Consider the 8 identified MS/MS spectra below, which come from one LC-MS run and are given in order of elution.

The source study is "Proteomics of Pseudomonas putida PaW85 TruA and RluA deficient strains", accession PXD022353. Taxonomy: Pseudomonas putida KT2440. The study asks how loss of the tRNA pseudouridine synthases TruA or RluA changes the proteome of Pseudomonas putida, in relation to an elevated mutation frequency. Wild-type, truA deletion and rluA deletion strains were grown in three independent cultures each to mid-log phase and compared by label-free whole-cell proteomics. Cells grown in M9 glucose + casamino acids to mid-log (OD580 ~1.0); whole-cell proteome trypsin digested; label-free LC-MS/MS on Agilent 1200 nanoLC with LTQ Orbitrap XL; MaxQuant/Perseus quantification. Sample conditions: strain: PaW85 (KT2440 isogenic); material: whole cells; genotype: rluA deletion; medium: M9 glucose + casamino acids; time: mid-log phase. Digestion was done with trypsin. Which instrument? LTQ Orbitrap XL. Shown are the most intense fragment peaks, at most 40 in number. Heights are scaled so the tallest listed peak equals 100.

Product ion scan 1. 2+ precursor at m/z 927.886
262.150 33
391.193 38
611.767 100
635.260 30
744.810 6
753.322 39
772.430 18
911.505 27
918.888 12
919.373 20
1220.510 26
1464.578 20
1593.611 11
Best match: GYEPADSRQTDEDESR, probability 0.90
Modifications: none
Monoisotopic mass: 1853.7664 Da
Source protein: DNA-directed RNA polymerase subunit alpha (rpoA, Q88QL1)
Position in protein: 150-165
Precursor neutral mass: 1853.757 Da
Residues whose order the peaks leave open: G1-E3, P4-D6, S7-D11, E12-D13, S15-R16
Fragment assignments:
* 611.767 = y_10^2
* 753.322 = y_13^2
* 391.193 = y_3
* 262.150 = y_2
* 635.260 = y_5
* 1220.510 = b_11
* 1464.578 = b_13
* 919.373 = precursor-NH3^2
* 918.888 = precursor-H2O^2
* 1593.611 = b_14
* 744.810 = y_13-NH3^2

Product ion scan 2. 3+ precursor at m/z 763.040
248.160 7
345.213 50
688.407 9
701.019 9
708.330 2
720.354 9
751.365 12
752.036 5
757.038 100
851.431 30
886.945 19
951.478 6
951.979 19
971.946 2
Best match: EGAQEAHEAIRPSDVNTHPTK, probability 0.90
Modifications: none
Monoisotopic mass: 2286.0989 Da
Source protein: DNA topoisomerase 1 (topA, Q88KZ9)
Position in protein: 365-385
Precursor neutral mass: 2286.098 Da
Residues whose order the peaks leave open: E1-G2, A3-Q4, H7-H18, T20-K21
Fragment assignments:
* 757.038 = precursor-H2O^3
* 345.213 = y_3
* 851.431 = y_15^2
* 886.945 = y_16^2
* 701.019 = y_19^3
* 248.160 = y_2
* 951.478 = y_17^2
* 971.946 = b_18^2

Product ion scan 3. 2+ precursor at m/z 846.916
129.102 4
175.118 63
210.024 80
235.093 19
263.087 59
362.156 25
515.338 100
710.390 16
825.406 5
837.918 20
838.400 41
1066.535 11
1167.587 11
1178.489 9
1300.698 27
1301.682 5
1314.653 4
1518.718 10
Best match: MMVFTGNANPDLARR, probability 0.90
Modifications: none
Monoisotopic mass: 1691.8236 Da
Source protein: Ribose-phosphate pyrophosphokinase (prs, Q88PX6)
Position in protein: 4-18
Precursor neutral mass: 1691.817 Da
Residues whose order the peaks leave open: F4-D11, L12-R14
Fragment assignments:
* 515.338 = y_4
* 175.118 = y_1
* 263.087 = b_2
* 838.400 = precursor-NH3^2
* 362.156 = b_3
* 837.918 = precursor-H2O^2
* 235.093 = a_2
* 710.390 = y_6-NH3
* 1167.587 = y_11-NH3
* 1066.535 = y_10-NH3
* 1518.718 = b_14
* 1178.489 = b_11
* 1314.653 = y_12-NH3

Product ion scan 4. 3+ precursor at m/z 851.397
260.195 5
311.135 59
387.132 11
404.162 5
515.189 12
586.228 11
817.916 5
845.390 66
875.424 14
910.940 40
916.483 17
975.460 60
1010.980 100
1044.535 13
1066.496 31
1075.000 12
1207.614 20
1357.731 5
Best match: QGSMQAEADEANLYQAENRGELK, probability 0.90
Modifications: none
Monoisotopic mass: 2551.1609 Da
Source protein: LPS-assembly protein LptD (lptD, A5VXJ8)
Position in protein: 175-197
Precursor neutral mass: 2551.169 Da
Residues whose order the peaks leave open: Q1-M4, E10-L13, A16-E21, L22-K23
Fragment assignments:
* 1010.980 = y_18^2
* 845.390 = precursor-H2O^3
* 975.460 = y_17^2
* 910.940 = y_16^2
* 1066.496 = y_19-NH3^2
* 1207.614 = y_10
* 916.483 = y_8
* 875.424 = y_15^2
* 1044.535 = y_9
* 1075.000 = y_19^2
* 515.189 = b_5-NH3
* 586.228 = b_6-NH3
* 387.132 = b_4-NH3
* 260.195 = y_2
* 817.916 = y_14^2
* 404.162 = b_4

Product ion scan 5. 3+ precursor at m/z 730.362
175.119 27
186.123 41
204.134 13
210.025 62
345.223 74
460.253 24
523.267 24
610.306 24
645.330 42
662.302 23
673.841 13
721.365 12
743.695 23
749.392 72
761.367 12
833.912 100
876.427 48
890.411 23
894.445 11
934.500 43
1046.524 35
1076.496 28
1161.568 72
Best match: GGTAVHPALATHWEVSDDGLR, probability 0.90
Modifications: none
Monoisotopic mass: 2188.0661 Da
Source protein: ABC transporter substrate-binding protein (H0H12_24365, A0A7D5ZXS6)
Position in protein: 65-85
Precursor neutral mass: 2188.064 Da
Residues whose order the peaks leave open: G1-H6, P7-H12, S16-D17, G19-L20
Fragment assignments:
* 833.912 = y_15^2
* 345.223 = y_3
* 1076.496 = y_9
* 175.119 = y_1
* 523.267 = b_6
* 460.253 = y_4
* 662.302 = y_6
* 890.411 = y_8
* 761.367 = y_7

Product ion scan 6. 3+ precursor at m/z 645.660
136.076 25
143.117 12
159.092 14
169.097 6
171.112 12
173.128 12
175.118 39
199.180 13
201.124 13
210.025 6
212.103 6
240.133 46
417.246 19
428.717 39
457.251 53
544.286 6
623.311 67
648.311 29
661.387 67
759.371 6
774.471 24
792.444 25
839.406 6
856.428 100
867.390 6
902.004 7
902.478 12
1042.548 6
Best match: YGGEEFALVLPNTSPGGAR, probability 0.90
Modifications: none
Monoisotopic mass: 1933.9534 Da
Source protein: diguanylate cyclase (PP_1494, Q88MS4)
Position in protein: 249-267
Precursor neutral mass: 1933.958 Da
Residues whose order the peaks leave open: Y1-L8, V9-L10, N12-T13, P15-A18
Fragment assignments:
* 856.428 = y_9
* 457.251 = y_5
* 175.118 = y_1
* 428.717 = y_9^2
* 136.076 = imm Y
* 212.103 = internal PN
* 544.286 = y_6
* 759.371 = y_8
* 839.406 = y_9-NH3
* 867.390 = b_8

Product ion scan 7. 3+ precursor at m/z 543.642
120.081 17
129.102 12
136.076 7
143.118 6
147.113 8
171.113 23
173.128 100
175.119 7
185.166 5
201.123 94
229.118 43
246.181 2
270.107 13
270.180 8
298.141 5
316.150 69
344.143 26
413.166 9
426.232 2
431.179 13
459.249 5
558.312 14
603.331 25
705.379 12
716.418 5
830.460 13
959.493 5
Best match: VAVISSLENIEDIVK, probability 0.99
Modifications: none
Monoisotopic mass: 1627.9033 Da
Source protein: Carbamate kinase (arcC, Q88P54)
Position in protein: 278-292
Precursor neutral mass: 1627.904 Da
Residues whose order the peaks leave open: V1-A2, I4-L7, E11-I13
Fragment assignments:
* 603.331 = y_5
* 171.113 = b_2
* 830.460 = y_7
* 129.102 = y_1-H2O
* 147.113 = y_1
* 270.180 = b_3
* 143.118 = a_2
* 716.418 = y_6
* 959.493 = y_8
* 246.181 = y_2

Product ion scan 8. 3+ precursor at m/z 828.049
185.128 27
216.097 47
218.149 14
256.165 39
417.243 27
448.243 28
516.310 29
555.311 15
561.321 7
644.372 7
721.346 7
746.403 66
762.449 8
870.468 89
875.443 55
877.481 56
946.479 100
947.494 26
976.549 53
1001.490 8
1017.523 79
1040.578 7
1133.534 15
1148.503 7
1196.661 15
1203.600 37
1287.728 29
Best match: SQPAAC[+57.0215]DTLFGMWAAEGQLTEAK, probability 0.90
Modifications: carbamidomethylation on C6
Monoisotopic mass: 2481.1304 Da
Source protein: Soluble lytic transglycosylase (PP_2130, Q88L07)
Position in protein: 173-195
Precursor neutral mass: 2481.125 Da
Residues whose order the peaks leave open: S1-Q2, P3-G11, G17-Q18, T20-E21, A22-K23
Fragment assignments:
* 946.479 = y_9
* 1017.523 = y_10
* 746.403 = y_7
* 875.443 = y_8
* 216.097 = b_2
* 1203.600 = y_11
* 448.243 = y_4
* 218.149 = y_2
* 1148.503 = b_11
* 561.321 = y_5
Probably mixed in: ALAAEVAALKNGSPTLVDFVVGNVK, charge 3, m/z 828.47; its peaks: b_2 185.128, b_3 256.165, y_4 417.243, y_5 516.310, b_6 555.311, y_7 762.449, y_8 877.481, y_9 976.549, b_13 1196.661, y_12 1287.728